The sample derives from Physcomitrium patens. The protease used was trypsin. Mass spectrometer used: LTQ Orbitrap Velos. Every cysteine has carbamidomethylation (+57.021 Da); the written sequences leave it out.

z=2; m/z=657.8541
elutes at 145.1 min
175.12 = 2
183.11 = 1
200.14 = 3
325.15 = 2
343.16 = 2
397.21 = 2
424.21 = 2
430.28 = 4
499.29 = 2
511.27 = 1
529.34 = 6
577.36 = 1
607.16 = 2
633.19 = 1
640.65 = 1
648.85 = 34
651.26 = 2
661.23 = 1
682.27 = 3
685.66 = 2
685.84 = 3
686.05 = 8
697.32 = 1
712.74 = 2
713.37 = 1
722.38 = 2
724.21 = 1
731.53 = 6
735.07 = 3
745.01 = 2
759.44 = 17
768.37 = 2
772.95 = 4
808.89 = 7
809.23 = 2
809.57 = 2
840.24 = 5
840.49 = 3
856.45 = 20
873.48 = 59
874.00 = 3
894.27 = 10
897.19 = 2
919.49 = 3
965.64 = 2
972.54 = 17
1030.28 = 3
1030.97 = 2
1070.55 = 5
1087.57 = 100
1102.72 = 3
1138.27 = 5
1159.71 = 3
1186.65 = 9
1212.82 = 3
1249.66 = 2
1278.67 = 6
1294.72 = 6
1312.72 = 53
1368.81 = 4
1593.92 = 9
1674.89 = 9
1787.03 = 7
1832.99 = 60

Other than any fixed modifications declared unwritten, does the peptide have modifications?
No reportable modification.

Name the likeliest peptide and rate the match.
QVDVNTEVGVVR (near certain)

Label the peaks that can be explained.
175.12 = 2 y1
183.11 = 1 unknown
200.14 = 3 a2
325.15 = 2 b3-H2O
343.16 = 2 b3
397.21 = 2 unknown
424.21 = 2 b4-H2O
430.28 = 4 y4
499.29 = 2 unknown
511.27 = 1 unknown
529.34 = 6 y5
577.36 = 1 unknown
607.16 = 2 unknown
633.19 = 1 unknown
640.65 = 1 unknown
648.85 = 34 parent-H2O 2+
651.26 = 2 unknown
661.23 = 1 unknown
682.27 = 3 unknown
685.66 = 2 unknown
685.84 = 3 unknown
686.05 = 8 unknown
697.32 = 1 unknown
712.74 = 2 unknown
713.37 = 1 unknown
722.38 = 2 unknown
724.21 = 1 unknown
731.53 = 6 unknown
735.07 = 3 unknown
745.01 = 2 unknown
759.44 = 17 y7
768.37 = 2 unknown
772.95 = 4 unknown
808.89 = 7 unknown
809.23 = 2 unknown
809.57 = 2 unknown
840.24 = 5 unknown
840.49 = 3 unknown
856.45 = 20 y8-NH3
873.48 = 59 y8
874.00 = 3 unknown
894.27 = 10 unknown
897.19 = 2 unknown
919.49 = 3 unknown
965.64 = 2 unknown
972.54 = 17 y9
1030.28 = 3 unknown
1030.97 = 2 unknown
1070.55 = 5 y10-NH3
1087.57 = 100 y10
1102.72 = 3 unknown
1138.27 = 5 unknown
1159.71 = 3 unknown
1186.65 = 9 y11
1212.82 = 3 unknown
1249.66 = 2 unknown
1278.67 = 6 unknown
1294.72 = 6 unknown
1312.72 = 53 unknown
1368.81 = 4 unknown
1593.92 = 9 unknown
1674.89 = 9 unknown
1787.03 = 7 unknown
1832.99 = 60 unknown

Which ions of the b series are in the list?
b3.

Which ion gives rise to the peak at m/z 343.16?
For m/z 343.16, the assignment is b3: the first 3 residues (QVD), charge 1+.